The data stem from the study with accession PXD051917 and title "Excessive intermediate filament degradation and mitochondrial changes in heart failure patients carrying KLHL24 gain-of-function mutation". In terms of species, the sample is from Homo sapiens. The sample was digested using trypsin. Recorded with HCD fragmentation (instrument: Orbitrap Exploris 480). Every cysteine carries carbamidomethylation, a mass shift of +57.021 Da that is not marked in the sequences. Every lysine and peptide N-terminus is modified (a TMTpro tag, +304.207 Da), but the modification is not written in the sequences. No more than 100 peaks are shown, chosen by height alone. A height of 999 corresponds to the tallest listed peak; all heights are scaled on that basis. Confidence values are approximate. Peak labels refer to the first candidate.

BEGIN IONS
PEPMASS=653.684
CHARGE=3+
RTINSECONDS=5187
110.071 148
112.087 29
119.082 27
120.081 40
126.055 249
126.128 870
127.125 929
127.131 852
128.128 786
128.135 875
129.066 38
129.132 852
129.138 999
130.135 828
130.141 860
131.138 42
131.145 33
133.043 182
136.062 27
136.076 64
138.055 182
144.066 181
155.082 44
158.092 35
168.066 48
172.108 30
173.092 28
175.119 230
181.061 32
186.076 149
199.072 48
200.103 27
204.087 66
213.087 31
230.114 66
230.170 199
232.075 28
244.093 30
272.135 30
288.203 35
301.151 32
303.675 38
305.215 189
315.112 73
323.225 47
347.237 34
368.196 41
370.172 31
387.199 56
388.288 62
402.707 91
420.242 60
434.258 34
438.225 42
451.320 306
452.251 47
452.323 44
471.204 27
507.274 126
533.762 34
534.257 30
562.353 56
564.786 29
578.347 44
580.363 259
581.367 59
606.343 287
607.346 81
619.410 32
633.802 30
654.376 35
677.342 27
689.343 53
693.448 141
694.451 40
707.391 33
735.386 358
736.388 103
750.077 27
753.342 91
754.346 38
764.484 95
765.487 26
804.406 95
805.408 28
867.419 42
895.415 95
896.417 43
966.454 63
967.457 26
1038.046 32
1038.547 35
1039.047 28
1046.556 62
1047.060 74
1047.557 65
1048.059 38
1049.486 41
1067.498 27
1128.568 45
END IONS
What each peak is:
451.320: y1 +K
580.363: y2 +E
693.448: y3 +L
764.484: y4 +A
420.242: b1 +D
507.274: b2 +S
606.343: b3 +V
735.386: b4 +E
895.415: b5 +C
966.454: b6 +A
1067.498: b7 +T
562.353: y2-H2O
1049.486: b7-H2O
578.347: a3
707.391: a4
867.419: a5
301.151: internal ATQ
133.043: imm C(cam)
305.215: intact tag
126.128: reporter
127.125: reporter
127.131: reporter
128.128: reporter
128.135: reporter
129.132: reporter
129.138: reporter
130.135: reporter
130.141: reporter
131.138: reporter
131.145: reporter
452.323: y1 iso1
581.367: y2 iso1
607.346: b3 iso1
694.451: y3 iso1
736.388: b4 iso1
765.487: y4 iso1
896.417: b5 iso1
967.457: b6 iso1
Peptide: DSVECATQALEK
Probability: 0.99
Other contenders: n/a
Molecular formula: C70[13C]14H141N17[15N]4O29S | Explained intensity: 74% | Protein's organism: Homo sapiens | Observed mass: 1958.030 Da | Cleavage: one end was not made by the enzyme